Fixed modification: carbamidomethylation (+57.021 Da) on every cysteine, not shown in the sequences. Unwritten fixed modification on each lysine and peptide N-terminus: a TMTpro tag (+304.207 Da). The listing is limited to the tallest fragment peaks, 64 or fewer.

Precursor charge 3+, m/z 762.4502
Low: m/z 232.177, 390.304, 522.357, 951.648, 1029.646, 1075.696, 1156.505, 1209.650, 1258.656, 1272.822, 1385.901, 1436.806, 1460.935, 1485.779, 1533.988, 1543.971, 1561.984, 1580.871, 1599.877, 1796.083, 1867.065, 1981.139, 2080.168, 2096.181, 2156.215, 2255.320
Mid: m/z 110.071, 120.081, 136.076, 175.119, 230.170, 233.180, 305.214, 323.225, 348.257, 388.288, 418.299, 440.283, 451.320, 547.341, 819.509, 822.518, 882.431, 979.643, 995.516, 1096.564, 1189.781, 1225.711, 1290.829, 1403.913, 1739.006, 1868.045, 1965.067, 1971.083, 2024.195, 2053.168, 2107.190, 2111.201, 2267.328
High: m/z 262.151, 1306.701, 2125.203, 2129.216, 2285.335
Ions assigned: 175.119 -> y1, 262.151 -> y2, 882.431 -> y8, 995.516 -> y9, 1096.564 -> y10, 1209.650 -> y11, 1306.701 -> y12, 1739.006 -> y13, 1868.045 -> y14, 418.299 -> b1, 547.341 -> b2, 979.643 -> b3, 1189.781 -> b5, 1290.829 -> b6, 1403.913 -> b7, 1460.935 -> b8, 1561.984 -> b9, 1796.083 -> b11, 2024.195 -> b13, 1272.822 -> b6-H2O, 1385.901 -> b7-H2O, 1543.971 -> b9-H2O, 390.304 -> a1, 951.648 -> a3, 1533.988 -> a9, 2285.335 -> precursor, 120.081 -> immonium F, 305.214 -> tag ion
Putative peptide: LEKPLTIGTFSLN[+0.9840]SR
Assignment confidence: 99%
Monoisotopic mass: 2284.3288 Da
Mass error: -0.0 ppm
Bond coverage: 12 of 14
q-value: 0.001
Protein: Copine-5 (Cpne5, A0A8I6A0U5)
Taxon: Rattus norvegicus

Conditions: Sample: Rattus norvegicus. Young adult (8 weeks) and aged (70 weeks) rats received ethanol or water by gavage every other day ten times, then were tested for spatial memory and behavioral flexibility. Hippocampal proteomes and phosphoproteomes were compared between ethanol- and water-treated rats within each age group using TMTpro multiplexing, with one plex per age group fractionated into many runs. Experimental condition: material: hippocampus; time: aged (70 weeks old at start); tmt mix: ethanol gavage and water gavage rats; fraction: 15. The protease used was trypsin. Acquired on Q Exactive HF.